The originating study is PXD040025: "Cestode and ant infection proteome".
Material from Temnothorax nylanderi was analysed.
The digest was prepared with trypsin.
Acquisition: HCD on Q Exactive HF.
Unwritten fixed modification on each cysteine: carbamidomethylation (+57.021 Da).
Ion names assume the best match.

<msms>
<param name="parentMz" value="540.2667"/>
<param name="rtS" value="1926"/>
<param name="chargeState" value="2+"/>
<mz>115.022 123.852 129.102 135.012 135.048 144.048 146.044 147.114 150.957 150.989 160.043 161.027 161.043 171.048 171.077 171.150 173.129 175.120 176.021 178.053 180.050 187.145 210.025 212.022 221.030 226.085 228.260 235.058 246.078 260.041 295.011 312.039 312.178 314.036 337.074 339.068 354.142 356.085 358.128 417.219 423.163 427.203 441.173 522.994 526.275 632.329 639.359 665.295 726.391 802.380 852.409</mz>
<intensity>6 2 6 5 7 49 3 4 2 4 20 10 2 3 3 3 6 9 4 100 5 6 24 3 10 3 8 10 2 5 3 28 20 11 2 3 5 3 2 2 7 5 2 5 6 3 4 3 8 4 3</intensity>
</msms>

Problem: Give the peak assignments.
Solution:
y2	312.178
y1	175.120
y6	726.391
b4-H2O	423.163
y4	526.275
y3	427.203
b3	354.142
y5	639.359
b2	226.085
b4	441.173

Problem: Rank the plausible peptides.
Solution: (pyro)-QNQSLVDHR, probability 99%

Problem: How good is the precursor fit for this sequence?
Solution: Theoretical m/z 540.2651; mass error +3.0 ppm.

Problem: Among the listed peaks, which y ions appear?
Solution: y1, y2, y3, y4, y5 and y6.